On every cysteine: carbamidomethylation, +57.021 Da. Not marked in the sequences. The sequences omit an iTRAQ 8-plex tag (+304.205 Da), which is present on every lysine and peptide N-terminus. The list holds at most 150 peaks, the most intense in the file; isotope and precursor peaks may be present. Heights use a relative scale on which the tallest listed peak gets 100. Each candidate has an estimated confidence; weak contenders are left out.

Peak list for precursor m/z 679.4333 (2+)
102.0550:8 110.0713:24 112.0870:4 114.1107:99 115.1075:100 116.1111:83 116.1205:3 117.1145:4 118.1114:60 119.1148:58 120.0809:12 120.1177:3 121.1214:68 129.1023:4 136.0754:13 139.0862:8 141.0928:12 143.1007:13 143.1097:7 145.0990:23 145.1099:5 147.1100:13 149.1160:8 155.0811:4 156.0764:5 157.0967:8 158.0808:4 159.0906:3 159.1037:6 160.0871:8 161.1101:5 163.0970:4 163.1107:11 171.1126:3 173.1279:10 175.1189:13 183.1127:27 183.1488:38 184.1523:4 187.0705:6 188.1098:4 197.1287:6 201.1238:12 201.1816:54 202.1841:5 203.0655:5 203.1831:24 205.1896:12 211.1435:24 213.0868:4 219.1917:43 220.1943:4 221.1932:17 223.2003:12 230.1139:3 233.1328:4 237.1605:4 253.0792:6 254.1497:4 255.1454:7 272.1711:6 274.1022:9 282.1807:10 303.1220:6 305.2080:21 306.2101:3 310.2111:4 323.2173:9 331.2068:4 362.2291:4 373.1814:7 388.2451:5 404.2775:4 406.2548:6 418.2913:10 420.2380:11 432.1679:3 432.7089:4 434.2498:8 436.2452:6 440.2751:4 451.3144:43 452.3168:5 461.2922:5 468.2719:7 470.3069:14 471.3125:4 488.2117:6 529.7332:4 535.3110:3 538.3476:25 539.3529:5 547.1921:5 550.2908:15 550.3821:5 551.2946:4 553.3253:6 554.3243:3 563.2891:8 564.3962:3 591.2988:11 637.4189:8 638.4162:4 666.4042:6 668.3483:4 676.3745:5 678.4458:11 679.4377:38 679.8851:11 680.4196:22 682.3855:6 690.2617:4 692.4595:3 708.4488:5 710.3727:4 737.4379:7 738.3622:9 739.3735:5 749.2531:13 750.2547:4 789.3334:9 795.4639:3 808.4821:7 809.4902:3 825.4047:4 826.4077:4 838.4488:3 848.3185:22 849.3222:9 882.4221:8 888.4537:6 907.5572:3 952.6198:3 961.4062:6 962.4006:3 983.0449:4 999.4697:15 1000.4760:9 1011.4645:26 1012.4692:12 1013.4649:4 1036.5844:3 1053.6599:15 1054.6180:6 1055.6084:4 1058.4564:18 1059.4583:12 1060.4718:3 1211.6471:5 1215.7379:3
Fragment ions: y1 +K at 451.3144, y2 +V at 550.3821, y4 +AA at 692.4595, b1 +T at 406.2548, b2 +F at 553.3253, b3 +I at 666.4042, b4 +A at 737.4379, b5 +A at 808.4821, b6 +V at 907.5572, b2-H2O at 535.3110, tag ion at 305.2080, tag reporter at 114.1107, tag reporter at 115.1075, tag reporter at 116.1111, tag reporter at 116.1205, tag reporter at 117.1145, tag reporter at 118.1114, tag reporter at 119.1148, tag reporter at 120.1177, tag reporter at 121.1214, tag ion M+1 at 306.2101, y1 M+1 at 452.3168, b2 M+1 at 554.3243, b5 M+1 at 809.4902
Likeliest peptide: TFIAAVK [good]
Mods: only the fixed ones
Chemical formula: C50[13C]14H108N14[15N]2O15
Calculated mass: 1356.8590 Da
Precursor error: -5.2 ppm
Matched intensity: 34%
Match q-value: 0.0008
Protein: Spectrin alpha chain (C7M84_018870, A0A3R7LUE4)
Species: Penaeus vannamei
Neutral mass: 1356.852 Da

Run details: The sample material stems from Penaeus vannamei. Sample details: material: hepatopancreas; treatment: white spot syndrome virus infection; time: 12 h post infection. Digested with trypsin. Spectra from Q Exactive HF.